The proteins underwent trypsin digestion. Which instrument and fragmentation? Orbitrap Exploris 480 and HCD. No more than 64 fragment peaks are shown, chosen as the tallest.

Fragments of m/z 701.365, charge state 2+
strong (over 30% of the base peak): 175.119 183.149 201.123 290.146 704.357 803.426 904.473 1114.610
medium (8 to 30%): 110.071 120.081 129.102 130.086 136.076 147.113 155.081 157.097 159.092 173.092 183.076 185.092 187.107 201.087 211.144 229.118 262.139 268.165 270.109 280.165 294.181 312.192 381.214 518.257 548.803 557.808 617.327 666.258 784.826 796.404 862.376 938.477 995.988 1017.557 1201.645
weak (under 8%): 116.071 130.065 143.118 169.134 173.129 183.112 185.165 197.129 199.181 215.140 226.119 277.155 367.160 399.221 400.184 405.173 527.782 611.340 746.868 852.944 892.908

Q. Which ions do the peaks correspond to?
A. {"y1": 175.119, "y2": 290.146, "y3": 405.173, "y4": 518.257, "y5": 617.327, "y6": 704.357, "y7": 803.426, "y8": 904.473, "y9": 1017.557, "y10": 1114.610, "y10(2+)": 557.808, "y11": 1201.645, "b2": 201.087, "y10-H2O(2+)": 548.803, "b2-H2O": 183.076, "b3-H2O": 270.109, "b4-H2O": 367.160, "a2": 173.092, "SP-CO internal": 157.097, "TV-CO internal": 173.129, "TV-H2O internal": 183.112, "PL-CO internal": 183.149, "SP internal": 185.092, "VS internal": 187.107, "LT-H2O internal": 197.129, "TV internal": 201.123, "PL internal": 211.144, "LT internal": 215.140, "ID internal": 229.118, "PLT-H2O internal": 294.181, "PLT internal": 312.192, "SPLT internal": 399.221}

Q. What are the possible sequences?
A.
1. EASPLTVSVIDDR (prob. 0.99)

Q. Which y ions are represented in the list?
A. y1, y2, y3, y4, y5, y6, y7, y8, y9, y10 and y11.

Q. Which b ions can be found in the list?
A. b2.